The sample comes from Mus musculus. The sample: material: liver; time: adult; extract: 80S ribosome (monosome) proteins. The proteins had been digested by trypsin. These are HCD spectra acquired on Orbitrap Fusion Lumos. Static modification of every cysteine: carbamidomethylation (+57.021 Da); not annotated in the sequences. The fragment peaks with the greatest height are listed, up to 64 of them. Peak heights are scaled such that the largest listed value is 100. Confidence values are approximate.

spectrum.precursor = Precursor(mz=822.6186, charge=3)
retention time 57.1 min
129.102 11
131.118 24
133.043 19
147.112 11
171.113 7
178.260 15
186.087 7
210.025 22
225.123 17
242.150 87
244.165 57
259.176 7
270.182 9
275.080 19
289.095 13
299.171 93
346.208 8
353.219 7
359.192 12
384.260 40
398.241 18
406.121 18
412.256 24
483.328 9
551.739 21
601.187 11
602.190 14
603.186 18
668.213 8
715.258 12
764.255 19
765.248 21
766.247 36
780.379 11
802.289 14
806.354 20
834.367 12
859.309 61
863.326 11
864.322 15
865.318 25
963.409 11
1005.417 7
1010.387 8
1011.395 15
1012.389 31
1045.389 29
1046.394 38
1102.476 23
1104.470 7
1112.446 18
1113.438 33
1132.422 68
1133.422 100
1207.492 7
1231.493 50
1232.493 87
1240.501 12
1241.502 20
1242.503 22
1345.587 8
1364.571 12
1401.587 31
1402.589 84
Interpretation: CNMFDDCGDGSDEEDCSIDPK (90%)
Modifications: only the fixed ones | Mass error: -2.4 ppm | Matched intensity: 11% | Cleavages seen: 8 of 20 | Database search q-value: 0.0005 | Protein match: Prolow-density lipoprotein receptor-related protein 1 (Lrp1, Q91ZX7) | Organism: Mus musculus | Observed mass: 2464.834 Da
Assignments:
- y2+, 244.165
- a1+, 133.043
- b2+, 275.080
- b3+, 406.121
- y3+, 359.192
- y7+, 834.367
- y8+, 963.409
- y1-H2O+, 129.102
- y1+, 147.112
- b5+, 668.213